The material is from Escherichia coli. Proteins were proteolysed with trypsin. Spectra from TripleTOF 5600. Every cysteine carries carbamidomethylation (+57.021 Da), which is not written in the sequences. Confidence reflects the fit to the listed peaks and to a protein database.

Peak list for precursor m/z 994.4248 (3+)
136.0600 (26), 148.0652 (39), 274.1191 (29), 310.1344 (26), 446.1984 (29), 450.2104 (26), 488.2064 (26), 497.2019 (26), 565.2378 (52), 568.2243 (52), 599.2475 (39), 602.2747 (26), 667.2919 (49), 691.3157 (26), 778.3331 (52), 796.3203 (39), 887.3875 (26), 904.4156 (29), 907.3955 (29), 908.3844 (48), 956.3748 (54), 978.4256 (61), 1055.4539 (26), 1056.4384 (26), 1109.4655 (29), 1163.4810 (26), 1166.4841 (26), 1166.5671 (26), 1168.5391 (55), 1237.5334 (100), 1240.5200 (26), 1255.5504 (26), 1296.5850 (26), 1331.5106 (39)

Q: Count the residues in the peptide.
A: The peptide has 28 residues.

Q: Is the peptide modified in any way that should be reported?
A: No, none to report.

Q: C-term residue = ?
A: K = lysine.

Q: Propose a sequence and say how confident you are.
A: HACGAAVECVISDTCIAGMAEAAACEEK
Chance of being right: 0.99

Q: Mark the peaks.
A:
y12+	1237.5334
y9+	978.4256
b11+	1168.5391
b9+	956.3748
y4+	565.2378
b6+	568.2243
y7+	778.3331
b7+	667.2919
b17++	908.3844
y8+	907.3955
y10+	1109.4655
b5+	497.2019
b10+	1055.4539
y11+	1166.4841
b12+	1255.5504

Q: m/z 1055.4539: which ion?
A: You are looking at b10+ at m/z 1055.4539, which corresponds to the first 10 residues (HACGAAVECV), charge 1+.

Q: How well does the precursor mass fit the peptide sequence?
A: Calc. m/z 994.4237, error +1.1 ppm.

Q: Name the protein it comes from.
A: L-fucose isomerase (fucI, Q8X6R5), residues 47 to 74.